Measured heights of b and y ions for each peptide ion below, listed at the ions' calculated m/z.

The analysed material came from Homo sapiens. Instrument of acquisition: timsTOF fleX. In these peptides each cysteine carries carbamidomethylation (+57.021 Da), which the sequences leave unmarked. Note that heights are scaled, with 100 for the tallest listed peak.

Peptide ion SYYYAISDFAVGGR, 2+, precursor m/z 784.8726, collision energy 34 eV
{289.162, 17%}(y3)  {388.230, 30%}(y4)  {414.166, 24%}(b3)  {459.267, 42%}(y5)  {577.229, 20%}(b4)  {606.336, 14%}(y6)  {648.266, 52%}(b5)  {721.363, 36%}(y7)
{761.350, 29%}(b6)  {808.395, 100%}(y8)  {848.383, 30%}(b7)  {921.479, 37%}(y9)  {963.409, 10%}(b8)  {992.516, 39%}(y10)  {1155.579, 25%}(y11)  {1181.515, 9%}(b10)
{1318.643, 22%}(y12)

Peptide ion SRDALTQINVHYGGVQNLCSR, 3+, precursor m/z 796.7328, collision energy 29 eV
{500.265, 100%}(b9(2+))  {543.289, 63%}(b5)  {549.799, 74%}(b10(2+))  {649.309, 33%}(y5)  {756.881, 65%}(b14(2+))  {876.436, 36%}(y7)  {933.457, 11%}(y8)  {990.479, 52%}(y9)
{1153.542, 26%}(y10)  {1290.601, 75%}(y11)

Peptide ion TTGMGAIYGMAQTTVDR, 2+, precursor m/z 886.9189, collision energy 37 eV
{490.262, 36%}(y4)  {632.307, 57%}(b7)  {719.368, 67%}(y6)  {790.405, 73%}(y7)  {978.467, 100%}(y9)  {1141.531, 54%}(y10)  {1254.615, 60%}(y11)

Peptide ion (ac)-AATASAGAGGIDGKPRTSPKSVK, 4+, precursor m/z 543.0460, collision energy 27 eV
{333.213, 91%}(y3)  {500.301, 73%}(y9(2+))  {592.859, 84%}(y11(2+))  {650.373, 11%}(y12(2+))  {706.915, 86%}(y13(2+))  {746.441, 54%}(y7)  {763.936, 71%}(y15(2+))  {799.455, 100%}(y16(2+))
{827.965, 100%}(y17(2+))  {863.484, 63%}(y18(2+))  {907.000, 100%}(y19(2+))

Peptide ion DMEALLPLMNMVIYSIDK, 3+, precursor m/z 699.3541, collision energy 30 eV
{447.154, 56%}(b4)  {462.256, 83%}(y4)  {625.319, 100%}(y5)  {738.403, 54%}(y6)  {837.472, 53%}(y7)

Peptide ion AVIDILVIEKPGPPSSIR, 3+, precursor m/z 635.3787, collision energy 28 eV
{284.197, 90%}(b3)  {399.224, 50%}(b4)  {469.775, 81%}(y9(2+))  {512.308, 44%}(b5)  {534.296, 26%}(y10(2+))  {559.320, 43%}(y5)  {590.838, 100%}(y11(2+))  {625.392, 68%}(b6)
{640.372, 100%}(y12(2+))  {656.373, 86%}(y6)  {696.914, 67%}(y13(2+))  {713.394, 45%}(y7)  {724.460, 57%}(b7)  {753.456, 63%}(y14(2+))  {810.447, 92%}(y8)  {810.970, 69%}(y15(2+))
{867.512, 77%}(y16(2+))  {1067.584, 41%}(y10)  {1180.668, 9%}(y11)

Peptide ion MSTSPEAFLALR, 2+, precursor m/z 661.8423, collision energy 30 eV
{288.203, 61%}(y2)  {407.159, 57%}(b4)  {472.324, 38%}(y4)  {619.393, 48%}(y5)  {690.430, 68%}(y6)  {704.292, 22%}(b7)  {819.472, 48%}(y7)  {916.525, 100%}(y8)
{964.444, 21%}(b9)  {1003.557, 25%}(y9)  {1035.482, 49%}(b10)  {1104.605, 46%}(y10)  {1191.637, 35%}(y11)

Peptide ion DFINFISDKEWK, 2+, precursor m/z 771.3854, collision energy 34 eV
{462.235, 48%}(y3)  {590.330, 51%}(y4)  {637.298, 74%}(b5)  {705.357, 29%}(y5)  {792.389, 31%}(y6)  {905.473, 100%}(y7)  {952.441, 25%}(b8)  {1052.541, 48%}(y8)
{1166.584, 31%}(y9)

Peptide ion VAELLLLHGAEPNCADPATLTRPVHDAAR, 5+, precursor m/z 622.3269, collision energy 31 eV
{300.155, 29%}(b3)  {413.239, 37%}(b4)  {432.220, 13%}(y4)  {511.778, 41%}(y9(2+))  {526.324, 28%}(b5)  {568.320, 50%}(y10(2+))  {573.830, 23%}(b11(2+))  {618.844, 45%}(y11(2+))
{622.356, 37%}(b12(2+))  {654.363, 12%}(y12(2+))  {702.889, 100%}(y13(2+))  {759.393, 36%}(b14(2+))  {760.402, 15%}(y14(2+))  {765.400, 14%}(y7)  {795.921, 40%}(y15(2+))  {875.936, 23%}(y16(2+))
{932.958, 21%}(y17(2+))  {946.572, 9%}(b9)  {981.484, 27%}(y18(2+))  {1017.609, 28%}(b10)  {1146.652, 14%}(b11)